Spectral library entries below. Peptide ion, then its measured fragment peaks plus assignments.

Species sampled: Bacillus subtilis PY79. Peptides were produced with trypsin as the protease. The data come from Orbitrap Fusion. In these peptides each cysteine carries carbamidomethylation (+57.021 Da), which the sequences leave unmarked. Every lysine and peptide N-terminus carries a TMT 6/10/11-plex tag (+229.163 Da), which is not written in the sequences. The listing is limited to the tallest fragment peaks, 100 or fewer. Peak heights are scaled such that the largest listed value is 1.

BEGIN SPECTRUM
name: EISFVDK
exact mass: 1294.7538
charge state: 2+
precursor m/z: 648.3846
#MZ|rel. int.|ion
110.0714|0.05|
120.0809|0.03|imm F
136.0758|0.05|
175.1192|0.02|
176.1599|0.04|
178.2339|0.01|
188.1599|0.04|
229.1673|0.01|
230.1705|0.33|whole tag
248.1812|0.09|
259.2664|1.00|
273.2130|0.02|
301.2080|0.03|
313.2446|0.01|
315.2606|0.01|
331.2186|0.05|a1
359.2137|0.13|b1
376.2767|0.21|y1
388.2407|0.01|
414.2923|0.02|
430.2871|0.01|
433.2983|0.05|
444.3034|0.03|a2
447.3143|0.02|
472.2982|0.06|b2
491.3044|0.04|y2
501.3241|0.01|
505.3203|0.01|
533.3401|0.01|
539.3406|0.01|
543.3357|0.02|
559.3307|0.07|b3
584.3618|0.01|
590.3729|0.03|y3
596.3618|0.03|
602.3725|0.02|
614.8701|0.01|
619.3618|0.02|
644.3829|0.02|
678.3449|0.01|
678.4048|0.03|a4
688.3885|0.02|b4-H2O
698.4058|0.01|
706.4001|0.06|b4
716.4155|0.04|
737.4415|0.03|y4
753.4691|0.01|
757.4680|0.01|
805.4684|0.04|b5
824.4744|0.06|y5
882.5717|0.02|
920.4963|0.07|b6
937.5572|0.04|y6
938.5110|0.02|
995.5985|0.01|
1066.6024|0.02|
1081.6301|0.02|
1082.6993|0.07|
1094.6729|0.01|
1119.6278|0.02|
1120.6309|0.02|
1137.6382|0.18|
1166.6265|0.02|
END SPECTRUM
Estimated probability: 99%

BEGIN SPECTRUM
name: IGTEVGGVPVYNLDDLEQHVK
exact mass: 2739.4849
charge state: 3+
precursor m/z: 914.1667
#MZ|rel. int.|ion
110.0717|0.11|imm H
115.0870|0.02|
120.0812|0.03|
136.0762|0.11|imm Y
169.1342|0.17|int. VP-CO
171.1131|0.02|
176.1602|0.05|
181.0977|0.02|
183.1497|0.02|
188.1603|0.04|
197.1292|0.12|int. VP
199.1085|0.02|
200.1400|0.02|int. NL-CO
201.1240|0.03|int. EV-CO
209.1405|0.02|int. HV-CO
221.1042|0.02|
227.1032|0.02|
228.1351|0.02|int. NL
229.1192|0.02|int. EV
230.1710|0.39|whole tag
233.0930|0.02|
237.1356|0.02|int. HV
248.1817|0.13|
249.0991|0.03|
259.2678|1.00|
272.1365|0.02|
278.1147|0.05|int. YN
282.1461|0.02|
306.7063|0.05|y3++
315.2606|0.08|a1
343.2556|0.09|b1
344.1467|0.03|int. LDD
360.1933|0.03|int. PVY
365.2223|0.02|
375.2740|0.02|
376.2772|0.45|y1
395.1683|0.02|int. EQH
400.2772|0.04|b2
426.7441|0.02|y5-NH3++
430.2881|0.05|
447.3142|0.02|
451.2311|0.03|
463.3098|0.03|
473.3306|0.03|a3
474.2368|0.05|int. PVYN
475.3460|0.27|y2
499.3094|0.02|
501.3255|0.05|b3
504.3363|0.02|
505.3204|0.06|
516.3359|0.03|
526.3211|0.02|
544.3314|0.25|
602.3732|0.05|a4
605.3534|0.02|
606.3674|0.06|
612.4055|0.21|y3
630.3687|0.29|b4
641.3839|0.05|
658.4141|0.03|
701.4421|0.04|a5
707.4155|0.09|
722.4527|0.06|y4-H2O
723.4388|0.07|y4-NH3
729.4374|0.13|b5
738.3067|0.02|
740.4642|0.07|y4
741.4529|0.03|
769.4424|0.07|
786.4587|0.19|b6
815.4851|0.06|a7
817.3748|0.02|
820.5012|0.03|
825.4699|0.03|b7-H2O
833.4632|0.03|
835.4594|0.02|
842.4879|0.04|
843.4802|0.88|b7
851.4945|0.02|y5-H2O
852.4828|0.04|y5-NH3
869.5073|0.06|y5
870.4945|0.07|
879.4902|0.02|
900.4680|0.02|
924.5359|0.03|b8-H2O
941.5461|0.02|
942.5485|0.65|b8
982.5909|0.05|y6
1039.6042|0.03|b9
1097.6184|0.04|y7
1099.4673|0.02|
1110.6721|0.03|a10
1138.6700|0.11|b10
1212.6447|0.07|y8
1280.7458|0.06|
1393.8253|0.03|
1425.8265|0.03|
1439.7683|0.02|y10
1470.7153|0.02|
2018.0576|0.03|
END SPECTRUM
Estimated probability: 99%

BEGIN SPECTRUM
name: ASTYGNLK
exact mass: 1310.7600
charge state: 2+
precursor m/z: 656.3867
#MZ|rel. int.|ion
176.1601|0.04|
188.1601|0.04|
230.1708|0.32|whole tag
240.1350|0.02|
248.1815|0.02|
259.2679|1.00|
273.2133|0.07|a1
301.2083|0.09|b1
360.2457|0.03|a2
376.2769|0.14|y1
388.2407|0.07|b2
435.2932|0.01|
445.2632|0.02|
461.2936|0.04|a3
471.2782|0.02|b3-H2O
489.2888|0.08|b3
489.3614|0.05|y2
503.2983|0.01|
515.3497|0.01|
524.3130|0.01|
543.3363|0.01|
574.8371|0.02|
581.3520|0.02|
603.3481|0.02|
603.4052|0.03|y3
652.3528|0.05|b4
660.4262|0.10|y4
662.4212|0.02|
665.3582|0.01|
677.4318|0.01|
709.3743|0.05|b5
745.4581|0.03|
762.4846|0.03|
778.3928|0.02|
795.4220|0.05|a6
823.4164|0.12|b6
823.4927|0.06|y5
853.4402|0.01|
874.5005|0.03|
890.4772|0.04|
908.5062|0.03|a7
924.5372|0.04|y6
936.5012|0.06|b7
954.5105|0.04|
995.5207|0.01|
1011.5693|0.09|y7
1021.5958|0.01|
1047.6135|0.02|
1072.5820|0.03|
1082.6064|0.06|
1089.6003|0.11|
1109.6188|0.02|
1124.6196|0.01|
1135.6294|0.02|
1136.6224|0.09|
1148.6661|0.01|
1153.6376|0.43|
1203.7084|0.01|
1229.7239|0.01|
1247.7300|0.30|
1266.7520|0.01|
1293.7428|0.03|
END SPECTRUM
Estimated probability: 99%

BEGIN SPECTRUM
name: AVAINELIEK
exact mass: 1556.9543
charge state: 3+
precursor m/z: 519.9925
#MZ|rel. int.|ion
102.0552|0.10|imm E
110.0716|0.10|
120.0811|0.04|
136.0760|0.06|
159.0921|0.02|
175.1193|0.02|
176.1601|0.05|
178.2316|0.04|
183.1496|0.03|
188.1600|0.02|
197.1289|0.04|
199.1810|0.03|
211.1447|0.02|
215.1396|0.04|
216.0985|0.02|int. NE-CO
221.1038|0.02|
226.0828|0.07|int. NE-H2O
228.1348|0.02|int. IN
229.1674|0.02|
230.1708|0.44|whole tag
244.0935|0.08|int. NE
248.1815|0.06|
256.1246|0.02|
259.2669|1.00|
266.1507|0.03|
273.2132|0.02|a1
301.2082|0.09|b1
313.2447|0.02|
315.2603|0.07|
329.1649|0.02|
330.2711|0.02|
336.7632|0.09|
343.2552|0.09|
350.2596|0.02|
350.7607|0.28|
357.1597|0.02|
361.1602|0.02|
372.2819|0.03|a2
376.2767|0.48|y1
385.2898|0.03|
386.2613|0.03|
388.2034|0.03|
398.7912|0.02|
399.2873|0.10|
400.2769|0.21|b2
405.2384|0.02|
405.7333|0.02|
416.2356|0.02|
433.8344|0.02|
441.3311|0.06|
441.8320|0.65|
443.3193|0.04|a3
444.2670|0.03|
447.3143|0.02|
448.2802|0.05|
455.3356|0.12|
455.8294|0.44|
470.3112|0.02|
471.3142|0.79|b3
487.3094|0.11|y2-H2O
489.3605|0.02|
498.3559|0.08|
502.3215|0.02|
504.3177|0.02|
505.3199|0.73|y2
505.8518|0.06|
506.3535|0.57|
509.2339|0.02|
529.3200|0.05|
542.3819|0.12|
556.4034|0.05|a4
568.4037|0.02|
584.3986|0.51|b4
618.4040|0.60|y3
625.3170|0.02|
626.4025|0.02|
627.3254|0.03|
628.3887|0.05|
669.4485|0.06|
687.4329|0.02|
697.4452|0.06|
698.4415|0.60|b5
700.5147|0.03|
724.5244|0.06|
731.4880|0.10|y4
752.5192|0.08|
799.4893|0.16|a6
810.4570|0.04|b6-NH3
810.5332|0.02|
827.4845|0.85|b6
837.5716|0.02|
853.5665|0.14|
860.5304|0.02|y5
881.5621|0.21|
895.5469|0.04|
912.5748|0.02|a7
923.5403|0.03|b7-NH3
926.4725|0.02|
940.5682|0.11|b7
1029.6008|0.02|
END SPECTRUM
Estimated probability: 99%

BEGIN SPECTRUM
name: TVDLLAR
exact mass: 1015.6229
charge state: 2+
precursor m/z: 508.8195
#MZ|rel. int.|ion
110.0714|0.05|
112.0870|0.01|imm R-NH3
115.0867|0.01|
116.0707|0.02|
120.0809|0.03|
136.0758|0.02|
155.0929|0.02|
158.0926|0.06|y1-NH3
175.1191|0.24|y1
176.1599|0.05|
185.1287|0.01|
188.1599|0.04|
199.1807|0.01|
207.1243|0.01|
215.1143|0.01|
227.1248|0.02|
227.1758|0.01|
229.1300|0.07|y2-NH3
230.1706|0.30|whole tag
235.1194|0.02|
246.1566|0.02|y2
248.1813|0.04|
259.2645|0.88|
287.1924|0.01|
303.2237|0.03|a1
313.2444|0.02|
315.2603|0.02|
316.1512|0.01|
328.1875|0.02|int. VDL
331.2188|0.07|b1
342.2137|0.02|y3-NH3
343.2552|0.03|
345.1982|0.02|
359.2415|0.02|y3
371.2403|0.01|
376.2768|0.09|
386.2614|0.03|
387.1886|0.01|
402.2927|0.01|a2
408.7762|0.01|
416.2515|0.01|
430.2879|0.04|b2
442.3240|0.03|
447.3146|0.01|
455.3000|0.01|y4-NH3
459.2998|0.02|
472.3257|0.38|y4
477.3249|0.01|
494.8186|0.02|
501.2855|0.01|
530.3498|0.01|
544.3110|0.02|
545.3153|0.58|b3
570.3274|0.01|y5-NH3
587.3541|0.05|y5
614.3687|0.01|
627.3330|0.01|
630.4055|0.03|a4
658.3999|0.42|b4
673.3536|0.02|
686.4222|0.06|y6
734.5389|0.02|
743.4898|0.04|a5
761.5350|0.02|
771.4846|0.18|b5
774.4012|0.02|
787.4701|0.08|
792.4291|0.01|
802.3970|0.03|
814.4777|0.02|
823.4711|0.02|
841.4828|0.10|
842.5145|0.04|b6
847.6218|0.01|
858.5026|0.52|
876.5627|0.01|
887.5011|0.01|
918.6605|0.04|
932.5081|0.01|
965.5076|0.01|
972.6076|0.04|
998.6228|0.03|
1016.6330|1.00|p
1021.5391|0.01|
1023.6331|0.01|
1033.6873|0.03|
1166.6014|0.03|
1179.6692|0.02|
1180.7570|0.02|
1181.7600|0.02|
1244.7443|0.02|
1272.7401|0.02|
1291.7942|0.01|
1365.7319|0.06|
END SPECTRUM
Estimated probability: 99%